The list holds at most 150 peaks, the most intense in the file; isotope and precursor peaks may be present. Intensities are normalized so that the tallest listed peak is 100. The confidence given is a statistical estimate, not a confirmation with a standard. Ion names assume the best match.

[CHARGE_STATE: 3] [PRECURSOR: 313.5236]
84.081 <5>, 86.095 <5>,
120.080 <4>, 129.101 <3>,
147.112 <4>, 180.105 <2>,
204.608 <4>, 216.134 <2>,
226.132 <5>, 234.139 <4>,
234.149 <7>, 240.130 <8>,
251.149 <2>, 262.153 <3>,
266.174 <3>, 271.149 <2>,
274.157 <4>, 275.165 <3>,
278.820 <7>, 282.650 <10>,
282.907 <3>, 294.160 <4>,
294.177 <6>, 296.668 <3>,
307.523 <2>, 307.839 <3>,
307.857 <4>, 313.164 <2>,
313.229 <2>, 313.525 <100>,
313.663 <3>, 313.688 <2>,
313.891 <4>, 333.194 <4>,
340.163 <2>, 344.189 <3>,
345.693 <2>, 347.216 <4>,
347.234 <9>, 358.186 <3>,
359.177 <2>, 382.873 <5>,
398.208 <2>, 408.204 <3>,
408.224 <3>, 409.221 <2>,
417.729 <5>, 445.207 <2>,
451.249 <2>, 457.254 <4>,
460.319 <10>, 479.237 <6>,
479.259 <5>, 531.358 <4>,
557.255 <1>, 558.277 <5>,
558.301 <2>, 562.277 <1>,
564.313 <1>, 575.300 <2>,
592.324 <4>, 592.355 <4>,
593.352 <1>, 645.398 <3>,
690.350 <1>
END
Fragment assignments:
  147.11 y1+ +K
  234.15 y2+ +S
  347.23 y3+ +L
  460.32 y4+ +L
  531.36 y5+ +A
  266.17 y5++
  645.40 y6+ +N
  408.20 b3+ +RHN
  204.61 b3++
  240.13 b4++ +A
  592.32 b5+ +L
  296.67 b5++
  129.10 y1-H2O+
  216.13 y2-H2O+
  575.30 b5-NH3+
  307.52 p-H2O+++
  313.53 p+++
  84.08 imm. K-NH3
  86.10 imm. L/I
Best candidate: RHNALLSK
Estimated confidence: 99%
Modifications: none | Backbone bonds with an ion: 6 of 7 | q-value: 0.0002 | Source protein: Transmembrane protein 192 (TMEM192, Q8IY95) | Neutral mass: 937.549 Da

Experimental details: Taxonomy: Homo sapiens. Peptides were produced with trypsin as the protease. Instrument used: TripleTOF 5600.